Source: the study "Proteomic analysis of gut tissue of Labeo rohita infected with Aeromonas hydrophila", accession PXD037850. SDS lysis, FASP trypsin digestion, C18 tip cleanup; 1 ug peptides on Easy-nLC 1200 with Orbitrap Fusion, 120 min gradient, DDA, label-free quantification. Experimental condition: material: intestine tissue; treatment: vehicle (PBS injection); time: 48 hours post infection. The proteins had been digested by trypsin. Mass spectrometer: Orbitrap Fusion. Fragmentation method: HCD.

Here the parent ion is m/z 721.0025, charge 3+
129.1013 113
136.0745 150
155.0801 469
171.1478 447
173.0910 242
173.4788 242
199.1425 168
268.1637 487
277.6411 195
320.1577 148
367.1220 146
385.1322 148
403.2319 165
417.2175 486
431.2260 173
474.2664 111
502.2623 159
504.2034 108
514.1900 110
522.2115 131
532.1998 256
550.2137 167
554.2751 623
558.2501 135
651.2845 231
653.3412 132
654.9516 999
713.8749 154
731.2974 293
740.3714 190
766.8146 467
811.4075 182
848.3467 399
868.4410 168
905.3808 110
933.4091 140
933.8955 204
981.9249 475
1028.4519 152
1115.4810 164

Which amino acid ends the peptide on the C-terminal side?
Arginine, symbol R.

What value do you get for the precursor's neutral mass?
2159.986 Da, found by subtracting 1.00728 from the m/z and multiplying the difference by 3.

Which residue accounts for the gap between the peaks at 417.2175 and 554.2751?
The gap amounts to 137.0576; the matching residue is histidine (H) at residue mass 137.0589.

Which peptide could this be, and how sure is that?
VVPGLYAC(cam)GESGC(cam)ASVHGANR - near certain

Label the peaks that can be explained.
136.0745 [imm(Y)]; 155.0801 [int(PG)]; 171.1478 [a2]; 199.1425 [b2]; 268.1637 [int(PGL)]; 277.6411 [y5^2+]; 417.2175 [y4]; 431.2260 [int(PGLY)]; 502.2623 [int(PGLYA)]; 554.2751 [y5]; 558.2501 [y11^2+]; 651.2845 [y13^2+]; 653.3412 [y6]; 654.9516 [y19^3+]; 731.2974 [y14^2+]; 740.3714 [y7]; 766.8146 [y15^2+]; 811.4075 [y8]; 848.3467 [y16^2+]; 981.9249 [y19^2+]; 1028.4519 [y10]; 1115.4810 [y11]